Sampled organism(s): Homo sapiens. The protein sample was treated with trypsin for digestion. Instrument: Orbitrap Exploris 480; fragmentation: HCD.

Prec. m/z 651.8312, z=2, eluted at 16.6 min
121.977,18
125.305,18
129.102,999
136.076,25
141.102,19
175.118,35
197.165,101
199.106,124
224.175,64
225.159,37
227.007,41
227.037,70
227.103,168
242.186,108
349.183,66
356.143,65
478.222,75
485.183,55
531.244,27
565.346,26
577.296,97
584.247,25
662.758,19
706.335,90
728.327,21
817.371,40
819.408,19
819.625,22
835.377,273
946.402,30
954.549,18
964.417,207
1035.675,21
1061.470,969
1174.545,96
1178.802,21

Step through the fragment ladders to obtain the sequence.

The neutral mass of the precursor (m/z 651.8312, 2+) is 1301.648 Da.

The y-ion series, read from the C-terminus, with a start of 19.018 (water plus a proton):
y1 175.118: +156.100 = R
y3 349.183: +174.065 = tentatively S + S
y4 478.222: +129.039 = E
y5 577.296: +99.074 = V
y6 706.335: +129.039 = E
y7 835.377: +129.042 = E
y8 964.417: +129.040 = E
y9 1061.470: +97.053 = P
y10 1174.545: +113.075 = L/I
MH+ exceeds the last y ion by 128.11, corresponding to K

Result: KLPEEEVE[174.065 Da]R, incomplete where a mass is shown. L is written for L/I.

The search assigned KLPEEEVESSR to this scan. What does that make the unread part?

174.065 Da is SS, whose residues add up to 174.064.
Calculated mass 1301.646 Da; observed 1301.648 Da.

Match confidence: secure
Matched peaks: y1 = 175.118, int PE-CO = 199.106, b2-H2O = 224.175, b2-NH3 = 225.159, int PE = 227.103, b2 = 242.186, y3 = 349.183, int PEE = 356.143, y4 = 478.222, int PEEE = 485.183, y9++ = 531.244, y5 = 577.296, y6 = 706.335, y7-H2O = 817.371, y7 = 835.377, y8-H2O = 946.402, y8 = 964.417, y9 = 1061.470, y10 = 1174.545